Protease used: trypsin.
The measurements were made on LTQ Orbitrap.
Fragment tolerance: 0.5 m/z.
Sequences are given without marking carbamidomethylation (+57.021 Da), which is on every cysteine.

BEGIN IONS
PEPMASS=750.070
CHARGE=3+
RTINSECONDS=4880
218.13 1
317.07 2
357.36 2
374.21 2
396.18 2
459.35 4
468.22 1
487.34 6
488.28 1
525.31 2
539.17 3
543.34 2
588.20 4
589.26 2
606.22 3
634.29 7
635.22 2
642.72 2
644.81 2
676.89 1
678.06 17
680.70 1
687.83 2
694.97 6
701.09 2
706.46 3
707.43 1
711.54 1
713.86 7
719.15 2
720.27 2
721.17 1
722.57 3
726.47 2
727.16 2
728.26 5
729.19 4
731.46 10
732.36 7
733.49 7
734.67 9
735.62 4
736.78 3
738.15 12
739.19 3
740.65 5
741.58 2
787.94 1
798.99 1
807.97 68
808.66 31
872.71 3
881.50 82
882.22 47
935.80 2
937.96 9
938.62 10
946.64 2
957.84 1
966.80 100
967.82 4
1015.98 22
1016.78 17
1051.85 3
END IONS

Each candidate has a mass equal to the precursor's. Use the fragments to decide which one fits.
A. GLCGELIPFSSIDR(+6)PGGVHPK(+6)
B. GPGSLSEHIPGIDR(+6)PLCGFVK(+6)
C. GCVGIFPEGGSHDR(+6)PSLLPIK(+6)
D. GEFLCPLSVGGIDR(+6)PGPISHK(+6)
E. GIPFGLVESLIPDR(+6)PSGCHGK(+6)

C

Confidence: near certain
Matched peaks:
* 317.07 = b3
* 374.21 = b4
* 487.34 = b5
* 488.28 = b5 isotope
* 634.29 = b6
* 635.22 = b6 isotope
* 678.06 = y19^3+
* 694.97 = y13^2+
* 731.46 = b7
* 738.15 = b14^2+
* 807.97 = y15^2+
* 881.50 = y16^2+
* 935.80 = y8
* 937.96 = y17^2+
* 966.80 = y18^2+
* 1015.98 = y19^2+